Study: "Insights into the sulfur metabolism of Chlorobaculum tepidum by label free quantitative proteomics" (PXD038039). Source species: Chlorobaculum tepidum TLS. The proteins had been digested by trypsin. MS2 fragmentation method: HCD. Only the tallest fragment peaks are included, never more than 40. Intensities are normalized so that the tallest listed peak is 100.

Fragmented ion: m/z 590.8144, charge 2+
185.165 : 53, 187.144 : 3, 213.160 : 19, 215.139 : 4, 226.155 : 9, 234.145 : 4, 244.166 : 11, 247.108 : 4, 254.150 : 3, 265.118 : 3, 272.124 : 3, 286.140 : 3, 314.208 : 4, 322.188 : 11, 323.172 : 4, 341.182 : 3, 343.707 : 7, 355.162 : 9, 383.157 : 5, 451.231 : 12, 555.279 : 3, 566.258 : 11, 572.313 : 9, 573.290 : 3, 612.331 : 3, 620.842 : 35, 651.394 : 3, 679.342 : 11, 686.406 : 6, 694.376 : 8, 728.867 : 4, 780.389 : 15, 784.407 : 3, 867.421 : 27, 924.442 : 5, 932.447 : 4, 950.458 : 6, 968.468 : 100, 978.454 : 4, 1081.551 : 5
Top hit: VITSTLDEFR
Confidence: near certain, 99%
Elemental formula: C52H85N13O18 | Explained intensity: 64% | Protein match: uroporphyrinogen-III C-methyltransferase (CT2238, Q8KAC5) | Residues: 210-219 | Protein's organism: Chlorobaculum tepidum
Peak assignments:
  968.468 y8
  185.165 a2
  867.421 y7
  213.160 b2
  780.389 y6
  451.231 y3
  679.342 y5
  322.188 y2
  566.258 y4
  950.458 y8-H2O
  1081.551 y9
  314.208 b3
  215.139 internal-IT
  187.144 internal-IT-CO